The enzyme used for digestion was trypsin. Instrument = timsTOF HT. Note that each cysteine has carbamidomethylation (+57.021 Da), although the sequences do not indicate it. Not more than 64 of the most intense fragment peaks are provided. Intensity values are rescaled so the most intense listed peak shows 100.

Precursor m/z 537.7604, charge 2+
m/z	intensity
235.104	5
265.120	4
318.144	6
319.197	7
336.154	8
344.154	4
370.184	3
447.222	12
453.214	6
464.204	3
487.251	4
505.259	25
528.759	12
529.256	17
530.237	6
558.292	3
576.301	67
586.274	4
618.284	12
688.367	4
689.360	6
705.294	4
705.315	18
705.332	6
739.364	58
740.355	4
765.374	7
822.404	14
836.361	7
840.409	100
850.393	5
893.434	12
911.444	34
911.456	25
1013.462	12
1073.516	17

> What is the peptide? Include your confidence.
YATYAGETAK
Match probability: 99%
Other contenders: none

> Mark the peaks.
y3 +TAK = 319.197, y5 +GE = 505.259, y6 +A = 576.301, y7 +Y = 739.364, y7^2 = 370.184, y8 +T = 840.409, y9 +A = 911.444, b2 +YA = 235.104, b3 +T = 336.154, y5-H2O = 487.251, y6-H2O = 558.292, y8-H2O = 822.404, y9-H2O = 893.434, y9-H2O^2 = 447.222, b3-H2O = 318.144, p-H2O^2 = 528.759, internal TY = 265.120

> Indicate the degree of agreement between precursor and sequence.
Theoretical m/z 537.7587; mass error +3.1 ppm.

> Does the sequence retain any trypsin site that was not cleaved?
It has none.

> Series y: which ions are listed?
y3, y5, y6, y7, y8 and y9.